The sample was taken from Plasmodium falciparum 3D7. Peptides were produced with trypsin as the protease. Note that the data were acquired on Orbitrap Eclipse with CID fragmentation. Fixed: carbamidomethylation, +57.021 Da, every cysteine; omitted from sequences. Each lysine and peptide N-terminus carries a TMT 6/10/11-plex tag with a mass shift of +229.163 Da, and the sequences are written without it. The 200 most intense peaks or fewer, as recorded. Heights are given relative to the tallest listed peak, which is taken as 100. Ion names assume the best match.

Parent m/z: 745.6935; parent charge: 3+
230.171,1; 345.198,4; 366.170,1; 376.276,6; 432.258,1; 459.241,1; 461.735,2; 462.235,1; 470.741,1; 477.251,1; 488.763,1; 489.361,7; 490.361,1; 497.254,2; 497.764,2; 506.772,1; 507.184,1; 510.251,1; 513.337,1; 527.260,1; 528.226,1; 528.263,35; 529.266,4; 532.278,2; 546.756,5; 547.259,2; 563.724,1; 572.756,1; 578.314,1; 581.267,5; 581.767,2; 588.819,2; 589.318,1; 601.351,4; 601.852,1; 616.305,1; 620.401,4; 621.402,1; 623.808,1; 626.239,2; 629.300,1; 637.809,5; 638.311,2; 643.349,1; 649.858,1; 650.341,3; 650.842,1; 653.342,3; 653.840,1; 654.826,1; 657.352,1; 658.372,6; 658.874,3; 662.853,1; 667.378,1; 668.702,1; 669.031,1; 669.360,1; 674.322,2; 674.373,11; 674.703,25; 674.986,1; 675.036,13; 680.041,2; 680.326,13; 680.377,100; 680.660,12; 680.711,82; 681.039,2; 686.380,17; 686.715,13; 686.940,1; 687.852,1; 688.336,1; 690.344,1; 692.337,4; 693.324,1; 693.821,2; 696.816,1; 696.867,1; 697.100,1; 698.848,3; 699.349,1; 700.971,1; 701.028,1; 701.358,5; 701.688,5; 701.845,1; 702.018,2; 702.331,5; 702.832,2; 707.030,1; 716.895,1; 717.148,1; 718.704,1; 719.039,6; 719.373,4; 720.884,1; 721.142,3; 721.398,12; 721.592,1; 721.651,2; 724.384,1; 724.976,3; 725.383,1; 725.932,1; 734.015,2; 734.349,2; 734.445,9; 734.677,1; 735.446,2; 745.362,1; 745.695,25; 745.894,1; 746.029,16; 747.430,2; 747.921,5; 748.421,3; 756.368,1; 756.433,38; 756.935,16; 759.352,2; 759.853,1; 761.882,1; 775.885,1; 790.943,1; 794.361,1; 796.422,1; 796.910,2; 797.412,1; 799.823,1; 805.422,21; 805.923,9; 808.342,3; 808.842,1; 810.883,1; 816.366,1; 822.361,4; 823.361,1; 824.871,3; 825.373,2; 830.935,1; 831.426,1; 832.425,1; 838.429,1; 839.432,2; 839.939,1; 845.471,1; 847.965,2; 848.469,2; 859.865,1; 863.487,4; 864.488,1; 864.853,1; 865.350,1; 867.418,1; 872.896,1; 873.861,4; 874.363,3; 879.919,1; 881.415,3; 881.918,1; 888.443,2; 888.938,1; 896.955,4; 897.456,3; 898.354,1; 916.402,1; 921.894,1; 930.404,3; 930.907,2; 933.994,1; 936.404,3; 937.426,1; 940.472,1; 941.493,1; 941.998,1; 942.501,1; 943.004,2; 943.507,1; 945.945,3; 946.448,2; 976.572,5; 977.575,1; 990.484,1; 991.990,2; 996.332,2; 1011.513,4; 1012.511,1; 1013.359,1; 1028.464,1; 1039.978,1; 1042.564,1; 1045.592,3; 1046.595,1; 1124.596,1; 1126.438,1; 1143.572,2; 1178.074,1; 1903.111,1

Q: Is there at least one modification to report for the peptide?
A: Modified: yes (phosphorylation on S3 and phosphorylation on S8).

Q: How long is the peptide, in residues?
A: Its length is 14 residues.

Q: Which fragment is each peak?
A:
ion	m/z
y1 +K	376.276
y2 +I	489.361
y3 +M	620.401
y4 +N	734.445
y5 +E	863.487
y6 +L	976.572
y7 +S(ph)	1143.572
y8^2 +R	650.341
y11^2 +PVN	805.422
y13^2 +NS(ph)	945.945
b1 +D	345.198
b2 +N	459.241
b3 +S(ph)	626.239
b5 +PV	822.361
b6 +N	936.404
b7^2 +R	546.756
b11^2	808.342
b12^2 +M	873.861
b13^2 +I	930.404
y5-H2O	845.471
y7-H3PO4	1045.592
y8-H3PO4^2	601.351
y9-H3PO4^2	658.372
y9-NH3^2	698.848
y11-H3PO4^2	756.433
y11-H2O^2	796.422
y11-NH3^2	796.910
y12-H2O^2	879.919
y13-H3PO4^2	896.955
y13-NH3^2	937.426
b3-H3PO4	528.263
b5-H3PO4	724.384
b6-H3PO4	838.429
b7-H3PO4^2	497.764
b8-H3PO4^2	581.267
b9-H3PO4^2	637.809
b10-H3PO4^2	702.331
b11-H3PO4^2	759.352
b11-NH3^2	799.823
b12-H3PO4^2	824.871
b12-H2O^2	864.853
b12-NH3^2	865.350
b13-H3PO4^2	881.415
b13-NH3^2	921.894
a5	794.361
parent^3	745.695
tag ion	230.171
y2+i	490.361
b3-H3PO4+i	529.266
b7^2+i	547.259
b8-H3PO4^2+i	581.767
y8-H3PO4^2+i	601.852
y3+i	621.402
b9-H3PO4^2+i	638.311
y8^2+i	650.842
y9-H3PO4^2+i	658.874
y9-NH3^2+i	699.349
b10-H3PO4^2+i	702.832
y4+i	735.446
parent^3+i	746.029
y11-H3PO4^2+i	756.935
b11-H3PO4^2+i	759.853
y11-NH3^2+i	797.412
y11^2+i	805.923
b11^2+i	808.842
b5+i	823.361
b12-H3PO4^2+i	825.373
y5+i	864.488
b12^2+i	874.363
b13-H3PO4^2+i	881.918
y13-H3PO4^2+i	897.456
b13^2+i	930.907
y13^2+i	946.448
y6+i	977.575
y7-H3PO4+i	1046.595

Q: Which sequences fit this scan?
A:
1. DNS(ph)PVNRS(ph)LENMIK: very strong

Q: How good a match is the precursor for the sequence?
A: Error in ppm: +0.6 (calculated m/z 745.6931).